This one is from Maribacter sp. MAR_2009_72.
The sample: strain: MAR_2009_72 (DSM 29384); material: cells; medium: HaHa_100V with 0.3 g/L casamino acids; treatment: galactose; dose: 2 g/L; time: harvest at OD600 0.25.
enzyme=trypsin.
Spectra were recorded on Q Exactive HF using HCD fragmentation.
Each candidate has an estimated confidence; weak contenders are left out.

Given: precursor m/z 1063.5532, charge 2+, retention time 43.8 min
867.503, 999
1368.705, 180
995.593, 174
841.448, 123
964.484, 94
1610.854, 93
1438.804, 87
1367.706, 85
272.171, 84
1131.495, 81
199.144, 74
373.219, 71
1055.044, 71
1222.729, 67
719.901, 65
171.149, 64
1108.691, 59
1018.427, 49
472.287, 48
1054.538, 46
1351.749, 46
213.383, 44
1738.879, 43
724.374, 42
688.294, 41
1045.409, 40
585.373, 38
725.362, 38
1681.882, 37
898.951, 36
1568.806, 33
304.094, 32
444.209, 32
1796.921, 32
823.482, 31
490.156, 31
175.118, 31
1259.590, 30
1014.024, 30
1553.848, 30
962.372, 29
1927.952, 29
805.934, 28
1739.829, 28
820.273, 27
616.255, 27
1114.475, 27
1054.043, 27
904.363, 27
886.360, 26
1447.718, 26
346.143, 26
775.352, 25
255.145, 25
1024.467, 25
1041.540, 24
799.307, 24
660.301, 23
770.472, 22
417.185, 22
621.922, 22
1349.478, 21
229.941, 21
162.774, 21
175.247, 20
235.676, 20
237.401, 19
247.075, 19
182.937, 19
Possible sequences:
* VVMDAGDSENLKPGQIVTPR (prob. 0.99)
Mods: none; Elemental formula: C90H152N26O31S; Monoisotopic mass: 2125.0838 Da; Precursor mass error: +3.8 ppm; Bonds covered: 17 of 19; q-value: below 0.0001; Neutral mass: 2125.092 Da; Residues whose order the peaks leave open: P13-Q15
Explained peaks: 175.118 y1; 272.171 y2; 373.219 y3; 472.287 y4; 585.373 y5; 867.503 y8; 995.593 y9; 1108.691 y10; 1222.729 y11; 1351.749 y12; 1438.804 y13; 719.901 y13^2; 1553.848 y14; 1610.854 y15; 805.934 y15^2; 1681.882 y16; 841.448 y16^2; 1796.921 y17; 898.951 y17^2; 1927.952 y18; 964.484 y18^2; 1014.024 y19^2; 199.144 b2; 688.294 b7; 904.363 b9; 1018.427 b10; 1131.495 b11; 1259.590 b12; 255.145 y2-NH3; 886.360 b9-H2O; 1114.475 b11-NH3; 171.149 a2; 660.301 a7; 1054.538 precursor-H2O^2; 1055.044 precursor-NH3^2; 247.075 internal MD; 346.143 internal VMD; 444.209 internal SENL